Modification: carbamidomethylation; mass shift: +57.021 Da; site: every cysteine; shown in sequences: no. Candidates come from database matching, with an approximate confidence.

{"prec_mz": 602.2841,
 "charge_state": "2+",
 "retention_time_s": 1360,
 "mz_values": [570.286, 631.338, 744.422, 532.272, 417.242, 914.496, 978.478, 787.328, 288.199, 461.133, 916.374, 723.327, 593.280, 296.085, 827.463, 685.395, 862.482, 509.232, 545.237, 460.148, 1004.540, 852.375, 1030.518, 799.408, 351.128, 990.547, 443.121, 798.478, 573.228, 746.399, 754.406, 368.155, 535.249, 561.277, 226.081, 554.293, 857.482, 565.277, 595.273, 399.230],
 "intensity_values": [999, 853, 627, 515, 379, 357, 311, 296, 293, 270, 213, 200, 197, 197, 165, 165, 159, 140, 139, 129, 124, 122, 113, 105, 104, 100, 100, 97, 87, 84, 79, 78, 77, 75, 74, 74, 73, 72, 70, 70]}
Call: QD[Dehydrated]SM[Oxidation]LVDELR
Conf.: high
Other contenders: QDS[Dehydrated]M[Oxidation]LVDELR [very low]
Positional isomers that this scan does not fully resolve.
Modifications: dehydration on D2 and oxidation on M4
Formula: C49H82N14O19S
Monoisotopic mass: 1202.5601 Da
Precursor mass error: -5.4 ppm
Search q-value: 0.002
Protein: Eosinophil peroxidase (Epx, P49290)
Observed mass: 1202.554 Da
Peak assignments for the first candidate:
226.08	b(2)
288.20	y(2)
296.09	b(3)-NH3
399.23	y(3)-H2O
417.24	y(3)
443.12	b(4)-NH3
460.15	b(4)
509.23	b(5)-CH4SO
532.27	y(4)
545.24	a(5)
570.29	parent-CH4SO++
573.23	b(5)
593.28	parent-H2O++
631.34	y(5)
723.33	b(7)-CH4SO
744.42	y(6)
787.33	b(7)
827.46	y(7)-CH4SO
852.38	b(8)-CH4SO
914.50	y(8)-CH4SO
916.37	b(8)
978.48	y(8)

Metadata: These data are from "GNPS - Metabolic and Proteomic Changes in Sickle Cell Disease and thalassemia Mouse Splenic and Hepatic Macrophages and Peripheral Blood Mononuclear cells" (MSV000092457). Sampled organism(s): Mus musculus. Sample conditions: material: spleen macrophages; health: beta-thalassemia; genotype: Hbbth3/+ (heterozygous beta1/beta2 globin deletion). Digestion was done with trypsin. The experiment used timsTOF Pro 2 as its mass spectrometer.